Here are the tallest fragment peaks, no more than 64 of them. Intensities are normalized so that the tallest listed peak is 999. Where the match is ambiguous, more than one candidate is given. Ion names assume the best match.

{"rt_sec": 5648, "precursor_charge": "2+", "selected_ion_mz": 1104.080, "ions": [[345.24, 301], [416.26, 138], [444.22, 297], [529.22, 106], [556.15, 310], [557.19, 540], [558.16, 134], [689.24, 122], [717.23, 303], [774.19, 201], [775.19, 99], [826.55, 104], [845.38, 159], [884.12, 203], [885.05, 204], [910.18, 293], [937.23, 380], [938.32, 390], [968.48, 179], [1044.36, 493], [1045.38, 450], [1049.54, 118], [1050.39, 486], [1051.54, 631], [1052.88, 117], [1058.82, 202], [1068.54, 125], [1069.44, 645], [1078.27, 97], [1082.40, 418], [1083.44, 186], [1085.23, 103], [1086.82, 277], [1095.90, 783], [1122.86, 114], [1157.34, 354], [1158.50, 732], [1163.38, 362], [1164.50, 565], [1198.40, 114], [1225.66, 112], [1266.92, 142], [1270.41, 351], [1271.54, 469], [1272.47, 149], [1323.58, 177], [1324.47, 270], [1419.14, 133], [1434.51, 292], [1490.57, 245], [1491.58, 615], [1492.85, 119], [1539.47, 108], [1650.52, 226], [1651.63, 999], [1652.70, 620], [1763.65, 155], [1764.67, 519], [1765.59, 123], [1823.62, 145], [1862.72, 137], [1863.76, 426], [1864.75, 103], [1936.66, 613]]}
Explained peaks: y5 (556.15); y8 (884.12); y9 (1044.36); y10 (1157.34); y11 (1270.41); y13 (1490.57); y14 (1650.52); y15 (1763.65); y16 (1862.72); b1 (345.24); b2 (444.22); b3 (557.19); b4 (717.23); b5 (774.19); b6 (937.23); b7 (1050.39); b8 (1163.38); b9 (1323.58); b12 (1651.63); a2 (416.26); a3 (529.22); a4 (689.24); precursor-17(2+) (1095.90); b3 M+1 (558.16); b5 M+1 (775.19); b12 M+1 (1652.70)
Proposed sequence: [TMT6plex]-DVLC[Carbamidomethyl]GYLLC[Carbamidomethyl]TNIGNIPR
Estimated confidence: 99%
Competing matches: -
Mods: a TMT 6/10/11-plex tag on the N-terminus, carbamidomethylation on C4 and carbamidomethylation on C9 | Formula: C93[13C]4H160N25[15N]O28S2 | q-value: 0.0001 | Measured neutral mass: 2206.145 Da | Residues whose order the peaks leave open: T10-I12, G13-R17

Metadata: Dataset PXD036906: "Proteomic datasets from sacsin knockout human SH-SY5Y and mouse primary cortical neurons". Sample: Mus musculus. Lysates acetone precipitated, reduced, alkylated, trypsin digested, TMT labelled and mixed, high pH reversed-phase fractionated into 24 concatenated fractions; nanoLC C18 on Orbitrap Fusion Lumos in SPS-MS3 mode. The sample was digested using trypsin. Fragmentation mode: CID. Fragments were measured at unit resolution, so match them within 0.5 m/z.